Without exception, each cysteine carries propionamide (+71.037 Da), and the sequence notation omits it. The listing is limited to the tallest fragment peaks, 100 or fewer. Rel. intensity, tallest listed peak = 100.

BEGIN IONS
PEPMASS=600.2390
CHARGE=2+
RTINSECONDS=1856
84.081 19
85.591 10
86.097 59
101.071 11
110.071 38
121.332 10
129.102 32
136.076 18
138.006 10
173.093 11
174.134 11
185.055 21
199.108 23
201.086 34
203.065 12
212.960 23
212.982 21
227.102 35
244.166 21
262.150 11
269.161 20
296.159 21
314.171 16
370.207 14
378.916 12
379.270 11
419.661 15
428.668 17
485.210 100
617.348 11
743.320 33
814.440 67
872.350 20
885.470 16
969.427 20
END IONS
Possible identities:
* DDPEEEDTHL (confidence 99%)
Modifications: none
Formula: C48H70N12O24
Precursor mass error: +0.7 ppm
Share of listed intensity explained: 34%
Protein match: Podocalyxin (PODXL, F1MLI8)
Neutral mass: 1198.463 Da
Stretches of unproven order: P3-E4, E5-D7, H9-L10
Fragment annotation:
- 485.210: y8 2+
- 86.097: imm. L/I
- 110.071: imm. H
- 743.320: y6
- 269.161: y2
- 370.207: y3
- 203.065: a2

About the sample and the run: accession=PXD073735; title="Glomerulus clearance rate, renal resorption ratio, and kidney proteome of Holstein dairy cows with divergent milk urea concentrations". The sample analysed here came from Bos taurus. Sample details: strain: German Holstein; material: kidney cortex and medulla; medium: total mixed ration, 15% crude protein. The protease here was trypsin. Analysis was carried out on Q Exactive HF.